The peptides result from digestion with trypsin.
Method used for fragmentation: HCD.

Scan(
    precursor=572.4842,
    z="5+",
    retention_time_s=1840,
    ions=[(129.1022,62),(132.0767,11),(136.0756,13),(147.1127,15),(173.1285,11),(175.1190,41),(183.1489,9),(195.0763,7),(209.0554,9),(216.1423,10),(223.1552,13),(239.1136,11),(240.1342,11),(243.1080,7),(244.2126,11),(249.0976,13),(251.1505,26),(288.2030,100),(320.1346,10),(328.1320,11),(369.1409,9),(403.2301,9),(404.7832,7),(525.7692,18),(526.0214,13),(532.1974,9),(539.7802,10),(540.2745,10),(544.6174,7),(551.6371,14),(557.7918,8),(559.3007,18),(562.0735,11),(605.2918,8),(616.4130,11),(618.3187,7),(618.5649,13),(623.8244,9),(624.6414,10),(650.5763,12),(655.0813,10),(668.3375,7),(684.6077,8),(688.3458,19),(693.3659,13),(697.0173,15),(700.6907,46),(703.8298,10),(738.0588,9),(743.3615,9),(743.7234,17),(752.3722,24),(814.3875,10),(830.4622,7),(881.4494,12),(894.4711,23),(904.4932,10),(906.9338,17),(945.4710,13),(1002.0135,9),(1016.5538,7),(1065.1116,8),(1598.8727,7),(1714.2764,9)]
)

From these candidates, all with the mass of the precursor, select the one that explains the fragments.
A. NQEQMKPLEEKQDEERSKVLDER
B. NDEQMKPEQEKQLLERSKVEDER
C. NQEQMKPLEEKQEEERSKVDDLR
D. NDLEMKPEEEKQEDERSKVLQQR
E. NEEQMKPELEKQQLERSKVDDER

Option: C; peptide: NQEQMKPLEEKQEEERSKVDDLR. b and y ions that find a matching peak: 10 for A, 1 for B, 13 for C, 1 for D and 2 for E.

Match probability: 99%
Explained peaks: 288.2030 y2; 700.6907 y17+++; 175.1190 y1; 752.3722 y12++; 688.3458 y11++; 559.3007 y9++; 945.4710 y15++; 743.3615 y12-H2O++; 403.2301 y3; 623.8244 y10++; 1002.0135 y16++; 668.3375 y16+++; 243.1080 b2; 544.6174 y13+++